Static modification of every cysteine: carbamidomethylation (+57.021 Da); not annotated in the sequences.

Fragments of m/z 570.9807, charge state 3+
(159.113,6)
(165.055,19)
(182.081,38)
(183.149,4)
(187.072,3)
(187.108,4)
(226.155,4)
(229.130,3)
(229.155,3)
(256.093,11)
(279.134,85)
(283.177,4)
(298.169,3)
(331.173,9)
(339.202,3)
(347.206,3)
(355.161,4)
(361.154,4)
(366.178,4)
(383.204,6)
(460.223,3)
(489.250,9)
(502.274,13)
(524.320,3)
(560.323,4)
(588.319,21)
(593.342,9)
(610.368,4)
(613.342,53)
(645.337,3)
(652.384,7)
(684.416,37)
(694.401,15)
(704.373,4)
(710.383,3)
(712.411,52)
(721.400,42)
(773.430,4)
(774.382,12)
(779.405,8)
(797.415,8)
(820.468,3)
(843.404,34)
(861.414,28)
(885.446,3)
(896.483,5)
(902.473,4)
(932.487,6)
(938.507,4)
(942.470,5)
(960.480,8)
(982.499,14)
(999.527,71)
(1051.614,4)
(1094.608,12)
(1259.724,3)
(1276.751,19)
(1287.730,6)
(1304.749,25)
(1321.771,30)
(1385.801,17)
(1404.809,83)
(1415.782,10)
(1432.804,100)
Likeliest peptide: SSRGPKVPERPLQPY (confidence 99%)
Formula: C76H123N23O22
Calculated mass: 1709.9213 Da
Precursor error: -0.6 ppm
Protein match: HMG box domain-containing protein (swsn-3, Q9BL39)
Residues: 19-33
Taxon: Caenorhabditis elegans
Precursor neutral mass: 1709.920 Da
Termini: one end was not made by the enzyme
Identified fragments: y1 at 182.081, int(PK) at 226.155, y2 at 279.134, int(GPK) at 283.177, b6-H2O++ at 298.169, b3 at 331.173, int(PLQ) at 339.202, int(PER) at 383.204, int(PERPL) at 593.342, b6 at 613.342, a7 at 684.416, b7-H2O at 694.401, b7 at 712.411, int(PERPLQ) at 721.400, y6 at 773.430, y7-NH3 at 885.446, y7 at 902.473, b9 at 938.507, y8-NH3 at 982.499, y8 at 999.527, b10 at 1094.608, a12 at 1276.751, b12-NH3 at 1287.730, b12 at 1304.749, a13 at 1404.809, b13-NH3 at 1415.782, b13 at 1432.804

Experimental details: Source organism: Caenorhabditis elegans. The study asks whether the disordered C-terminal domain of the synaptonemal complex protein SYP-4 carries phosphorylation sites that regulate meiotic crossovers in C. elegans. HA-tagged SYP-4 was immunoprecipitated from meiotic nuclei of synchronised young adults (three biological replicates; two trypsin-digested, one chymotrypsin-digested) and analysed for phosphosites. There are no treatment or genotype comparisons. Sample conditions: strain: syp-4::ha(ie29); gfp::cosa-1(meIs8); genotype: HA-tagged SYP-4, GFP-tagged COSA-1; material: meiotic nuclei from germline; time: young adult (48 hours after L1); medium: peptone-enriched nematode growth medium with E. coli OP50; treatment: bait: anti-HA antibody (SYP-4::HA); extract: anti-HA immunoprecipitation, in-gel digestion. Digestion: chymotrypsin.